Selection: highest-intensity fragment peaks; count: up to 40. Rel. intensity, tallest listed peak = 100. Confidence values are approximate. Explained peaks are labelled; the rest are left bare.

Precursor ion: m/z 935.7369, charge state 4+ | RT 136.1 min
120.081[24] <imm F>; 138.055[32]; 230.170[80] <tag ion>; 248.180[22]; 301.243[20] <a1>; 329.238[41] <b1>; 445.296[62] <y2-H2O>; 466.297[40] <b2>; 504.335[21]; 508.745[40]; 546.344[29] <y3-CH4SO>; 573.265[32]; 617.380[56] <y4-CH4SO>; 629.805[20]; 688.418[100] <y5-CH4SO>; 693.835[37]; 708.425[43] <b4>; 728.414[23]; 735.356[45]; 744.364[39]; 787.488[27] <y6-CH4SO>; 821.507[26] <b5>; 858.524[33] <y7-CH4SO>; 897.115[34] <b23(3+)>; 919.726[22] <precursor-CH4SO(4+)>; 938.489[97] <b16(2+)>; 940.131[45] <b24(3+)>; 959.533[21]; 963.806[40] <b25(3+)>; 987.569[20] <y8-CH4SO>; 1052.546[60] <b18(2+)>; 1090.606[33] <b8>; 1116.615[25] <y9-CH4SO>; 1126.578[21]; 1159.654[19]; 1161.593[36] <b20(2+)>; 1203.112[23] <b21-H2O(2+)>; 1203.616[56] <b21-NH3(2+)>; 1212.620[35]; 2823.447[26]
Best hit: [TMT6plex]-VHIEIGPDGRVTGEADVEFATHEEAVAAM[Oxidation]SK[TMT6plex]
Match probability: 0.90
Alternatives: none in contention
Calculated monoisotopic mass: 3738.8929 Da; Intensity explained: 71%; From protein: Heterogeneous nuclear ribonucleoprotein F (HNRNPF, P52597); Protein's organism: Homo sapiens; Observed mass: 3738.918 Da; Residues the ladder does not order: I3-E4, G6-D8, G9-D16, V17-E18, F19-A20, T21-E23, V26-K31

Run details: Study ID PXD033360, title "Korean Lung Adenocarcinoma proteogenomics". The sample originates from Homo sapiens. Sample details: material: lung tissue; clinical group: never-smoker lung adenocarcinoma without EGFR or ALK alteration; extract: tryptic peptides, high-pH reversed-phase fraction, global proteome; fraction: 2. Protein cleavage by trypsin. The measurements used Q Exactive as the mass spectrometer and HCD for fragmentation.